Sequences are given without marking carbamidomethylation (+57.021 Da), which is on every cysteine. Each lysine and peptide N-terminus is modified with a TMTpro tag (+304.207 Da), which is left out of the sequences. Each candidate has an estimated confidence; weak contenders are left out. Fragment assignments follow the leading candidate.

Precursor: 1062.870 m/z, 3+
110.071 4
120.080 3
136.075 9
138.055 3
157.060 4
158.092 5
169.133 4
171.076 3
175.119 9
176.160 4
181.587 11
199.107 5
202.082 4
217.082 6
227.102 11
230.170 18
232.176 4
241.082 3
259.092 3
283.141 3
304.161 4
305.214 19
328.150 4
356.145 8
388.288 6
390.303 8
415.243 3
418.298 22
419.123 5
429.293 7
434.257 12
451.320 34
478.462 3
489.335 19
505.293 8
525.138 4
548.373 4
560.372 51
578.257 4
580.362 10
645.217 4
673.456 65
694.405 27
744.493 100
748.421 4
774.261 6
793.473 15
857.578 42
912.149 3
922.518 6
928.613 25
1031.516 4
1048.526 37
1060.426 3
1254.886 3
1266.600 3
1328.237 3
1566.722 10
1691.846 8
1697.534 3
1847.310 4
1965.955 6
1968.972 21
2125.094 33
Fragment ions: 451.320 y1, 580.362 y2, 694.405 y3, 793.473 y4, 922.518 y5, 1566.722 y10, 418.298 b1, 489.335 b2, 560.372 b3, 673.456 b4, 744.493 b5, 857.578 b6, 928.613 b7, 390.303 a1, 199.107 int TP, 202.082 int NS, 217.082 int SE, 227.102 int PE, 241.082 int EE-H2O, 259.092 int EE, 328.150 int TPE, 356.145 int PEE, 419.123 int EEC, 645.217 int PEECE, 774.261 int PEECEE, 305.214 tag ion
Proposed peptide: LAALALASSENSSTPEECEEVNEK
Confidence: secure, 99%
Elemental formula: C121[13C]14H222N30[15N]4O51S
Explained intensity: 65%
Bond coverage: 13 of 23
Source protein: Nucleolar protein 56 (Nop56, Q9D6Z1)
Stretches of unproven order: S8-T14, P15-E19

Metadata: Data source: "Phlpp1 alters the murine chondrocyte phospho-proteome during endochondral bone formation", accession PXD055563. Taxon: Mus musculus. Conditions of this sample: material: chondrocytes; extract: total protein (unenriched); fraction: 04. For digestion, trypsin was used. Instrument = Orbitrap Fusion Lumos.